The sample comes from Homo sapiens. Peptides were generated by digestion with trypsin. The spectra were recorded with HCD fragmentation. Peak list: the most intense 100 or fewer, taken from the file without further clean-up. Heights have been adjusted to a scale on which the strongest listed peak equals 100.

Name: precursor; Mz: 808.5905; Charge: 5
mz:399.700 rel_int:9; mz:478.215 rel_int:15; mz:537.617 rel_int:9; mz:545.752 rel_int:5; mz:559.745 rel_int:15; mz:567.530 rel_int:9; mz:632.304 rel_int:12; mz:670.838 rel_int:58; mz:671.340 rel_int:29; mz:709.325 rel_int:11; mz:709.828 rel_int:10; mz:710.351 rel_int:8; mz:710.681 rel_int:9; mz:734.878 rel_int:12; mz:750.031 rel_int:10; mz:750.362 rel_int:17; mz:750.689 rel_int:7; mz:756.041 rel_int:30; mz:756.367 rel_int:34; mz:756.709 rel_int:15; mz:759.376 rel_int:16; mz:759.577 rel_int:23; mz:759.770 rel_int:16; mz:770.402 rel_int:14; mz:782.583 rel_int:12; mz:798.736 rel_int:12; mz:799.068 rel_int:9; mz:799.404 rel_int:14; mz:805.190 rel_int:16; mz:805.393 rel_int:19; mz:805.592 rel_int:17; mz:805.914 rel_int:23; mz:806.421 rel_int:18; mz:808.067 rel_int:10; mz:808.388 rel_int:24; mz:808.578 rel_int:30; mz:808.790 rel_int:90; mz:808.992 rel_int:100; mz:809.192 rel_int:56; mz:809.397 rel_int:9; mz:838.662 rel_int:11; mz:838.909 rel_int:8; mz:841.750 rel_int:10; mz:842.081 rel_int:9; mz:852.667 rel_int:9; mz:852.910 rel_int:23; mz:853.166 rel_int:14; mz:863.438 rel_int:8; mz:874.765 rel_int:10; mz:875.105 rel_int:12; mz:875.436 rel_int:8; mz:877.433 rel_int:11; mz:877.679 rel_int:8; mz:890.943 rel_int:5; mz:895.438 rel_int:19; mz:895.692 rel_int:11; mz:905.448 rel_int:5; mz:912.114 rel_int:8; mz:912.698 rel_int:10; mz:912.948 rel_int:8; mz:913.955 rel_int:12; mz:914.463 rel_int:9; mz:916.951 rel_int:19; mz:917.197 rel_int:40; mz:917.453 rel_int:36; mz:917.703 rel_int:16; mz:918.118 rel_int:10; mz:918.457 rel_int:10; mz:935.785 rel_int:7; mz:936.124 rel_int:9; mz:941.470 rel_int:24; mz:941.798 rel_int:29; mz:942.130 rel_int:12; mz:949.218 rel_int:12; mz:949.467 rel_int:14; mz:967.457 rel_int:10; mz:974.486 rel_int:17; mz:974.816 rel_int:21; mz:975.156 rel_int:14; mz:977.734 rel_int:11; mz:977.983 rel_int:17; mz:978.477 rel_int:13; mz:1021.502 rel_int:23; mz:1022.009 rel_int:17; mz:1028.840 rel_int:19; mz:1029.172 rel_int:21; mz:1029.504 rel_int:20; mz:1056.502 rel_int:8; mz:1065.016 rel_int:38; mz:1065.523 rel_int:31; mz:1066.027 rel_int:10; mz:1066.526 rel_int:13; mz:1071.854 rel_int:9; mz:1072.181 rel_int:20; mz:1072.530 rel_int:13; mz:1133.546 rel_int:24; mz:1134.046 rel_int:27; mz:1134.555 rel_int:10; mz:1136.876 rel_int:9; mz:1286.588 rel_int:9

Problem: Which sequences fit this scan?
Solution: MDKSAVGHEYVAEVEKHSSQTDAAKGFGGKYGVERDR, probability 0.99

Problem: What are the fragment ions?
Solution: y(12)++ 670.838 | y(13)++ +K 734.878 | y(14)++ +A 770.402 | y(15)++ +A 805.914 | y(15)+++ 537.617 | y(16)++ +D 863.438 | y(17)++ +T 913.955 | y(18)++ +Q 977.983 | y(19)++ +S 1021.502 | y(20)++ +S 1065.016 | y(20)+++ 710.351 | y(21)++ +H 1133.546 | y(21)+++ 756.041 | y(22)+++ +K 798.736 | y(23)+++ +E 841.750 | y(24)+++ +V 874.765 | y(26)+++ +AE 941.470 | y(27)+++ +V 974.486 | y(28)+++ +Y 1028.840 | y(29)+++ +E 1071.854 | y(35)^5 759.376 | b(6) 632.304 | b(9)++ +GHE 478.215 | b(10)++ +Y 559.745 | b(13)++ +VAE 709.325 | y(17)-NH3++ 905.448 | y(20)-NH3++ 1056.502 | precursor-NH3^5 805.190 | y(12)++ iso1 671.340 | b(13)++ iso1 709.828 | y(20)+++ iso1 710.681 | y(35)^5 iso1 759.577 | y(22)+++ iso1 799.068 | y(22)+++ iso2 799.404 | precursor-NH3^5 iso1 805.393 | precursor-NH3^5 iso2 805.592 | y(15)++ iso1 806.421 | y(23)+++ iso1 842.081 | y(24)+++ iso1 875.105 | y(24)+++ iso2 875.436 | y(17)++ iso1 914.463 | y(26)+++ iso1 941.798 | y(26)+++ iso2 942.130 | y(27)+++ iso1 974.816 | y(27)+++ iso2 975.156 | y(18)++ iso1 978.477 | y(19)++ iso1 1022.009 | y(28)+++ iso1 1029.172 | y(28)+++ iso2 1029.504 | y(20)++ iso1 1065.523 | y(20)++ iso2 1066.027 | y(20)++ iso3 1066.526 | y(29)+++ iso1 1072.181 | y(21)++ iso1 1134.046 | y(21)++ iso2 1134.555